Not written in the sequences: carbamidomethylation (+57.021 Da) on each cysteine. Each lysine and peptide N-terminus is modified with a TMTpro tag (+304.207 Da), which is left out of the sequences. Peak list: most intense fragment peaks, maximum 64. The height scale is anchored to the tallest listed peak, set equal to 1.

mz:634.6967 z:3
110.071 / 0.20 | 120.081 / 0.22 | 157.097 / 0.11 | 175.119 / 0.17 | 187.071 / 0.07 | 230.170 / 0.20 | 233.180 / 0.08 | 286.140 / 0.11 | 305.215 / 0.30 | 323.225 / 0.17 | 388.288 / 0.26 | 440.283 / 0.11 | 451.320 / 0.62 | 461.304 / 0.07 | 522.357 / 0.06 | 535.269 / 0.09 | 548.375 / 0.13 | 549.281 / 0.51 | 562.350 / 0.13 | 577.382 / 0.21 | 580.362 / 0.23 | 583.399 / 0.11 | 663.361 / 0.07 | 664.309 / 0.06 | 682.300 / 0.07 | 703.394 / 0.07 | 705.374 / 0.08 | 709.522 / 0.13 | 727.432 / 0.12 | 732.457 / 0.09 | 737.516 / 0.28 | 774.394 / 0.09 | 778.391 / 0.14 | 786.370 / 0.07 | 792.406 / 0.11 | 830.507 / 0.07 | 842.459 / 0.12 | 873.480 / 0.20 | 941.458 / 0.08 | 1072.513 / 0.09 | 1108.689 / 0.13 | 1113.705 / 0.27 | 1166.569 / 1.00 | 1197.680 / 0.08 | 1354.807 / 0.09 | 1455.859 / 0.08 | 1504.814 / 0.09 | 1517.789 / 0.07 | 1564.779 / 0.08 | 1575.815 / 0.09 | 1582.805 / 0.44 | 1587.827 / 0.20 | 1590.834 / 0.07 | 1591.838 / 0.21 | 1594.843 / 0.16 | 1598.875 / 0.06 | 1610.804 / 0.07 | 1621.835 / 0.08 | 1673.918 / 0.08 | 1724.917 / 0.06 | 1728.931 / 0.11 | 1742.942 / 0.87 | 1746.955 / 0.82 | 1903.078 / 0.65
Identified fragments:
- 175.12: y1 +R
- 549.28: y4 +TCI
- 664.31: y5 +D
- 737.52: b1 +K
- 709.52: a1
- 305.22: intact tag
ID: KPQYLDTCIR [90%]
Modifications: only the fixed ones
Calculated monoisotopic mass: 1901.0690 Da
Precursor error: -0.4 ppm
Explained intensity: 12%
Backbone bonds with an ion: 4 of 9
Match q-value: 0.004
Observed mass: 1901.068 Da
Order not shown by the fragments: P2-L5, T7-I9

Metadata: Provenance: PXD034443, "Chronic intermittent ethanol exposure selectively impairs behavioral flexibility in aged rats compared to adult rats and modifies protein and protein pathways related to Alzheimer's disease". In terms of species, the sample is from Rattus norvegicus. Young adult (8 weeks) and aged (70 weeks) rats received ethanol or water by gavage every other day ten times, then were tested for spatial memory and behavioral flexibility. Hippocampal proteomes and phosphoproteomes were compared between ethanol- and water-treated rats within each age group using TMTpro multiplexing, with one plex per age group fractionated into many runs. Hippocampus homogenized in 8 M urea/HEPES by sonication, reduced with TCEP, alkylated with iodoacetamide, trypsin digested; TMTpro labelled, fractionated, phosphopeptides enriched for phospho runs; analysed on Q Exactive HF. Recorded for this sample: material: hippocampus; time: young adult (8 weeks old at start); tmt mix: ethanol gavage and water gavage rats; fraction: 12. Digested with trypsin. Note that the instrument was Q Exactive HF.